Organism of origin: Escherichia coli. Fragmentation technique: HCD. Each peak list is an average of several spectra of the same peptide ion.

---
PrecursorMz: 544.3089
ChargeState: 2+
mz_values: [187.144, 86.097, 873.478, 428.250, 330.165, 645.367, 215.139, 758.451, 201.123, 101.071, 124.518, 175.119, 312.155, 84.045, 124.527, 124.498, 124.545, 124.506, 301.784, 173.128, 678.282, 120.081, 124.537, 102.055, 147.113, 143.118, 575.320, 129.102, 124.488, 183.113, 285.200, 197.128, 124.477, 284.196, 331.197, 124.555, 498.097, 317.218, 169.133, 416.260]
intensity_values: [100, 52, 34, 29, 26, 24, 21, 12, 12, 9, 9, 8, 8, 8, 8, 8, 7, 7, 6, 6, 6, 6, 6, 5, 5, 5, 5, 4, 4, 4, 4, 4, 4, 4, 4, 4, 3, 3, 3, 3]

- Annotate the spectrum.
  175.119 is y1, 416.260 is y3, 645.367 is y5, 758.451 is y6, 873.478 is y7, 215.139 is b2, 330.165 is b3, 197.128 is b2-H2O, 312.155 is b3-H2O, 187.144 is a2, 84.045 is Imm-Q-NH3, 86.097 is Imm-L/I, 101.071 is Imm-Q

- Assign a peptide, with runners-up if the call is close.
  TLDITQQLR
Confidence: 0.99

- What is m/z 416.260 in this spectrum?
  The m/z 416.260 peak is y3, meaning the last 3 residues (QLR), charge 1+.

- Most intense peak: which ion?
  Peak m/z 187.144 -> a2: the first 2 residues (TL), charge 1+, minus CO.

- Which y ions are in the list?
  y1, y3, y5, y6 and y7.

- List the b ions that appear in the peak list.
  b2 and b3.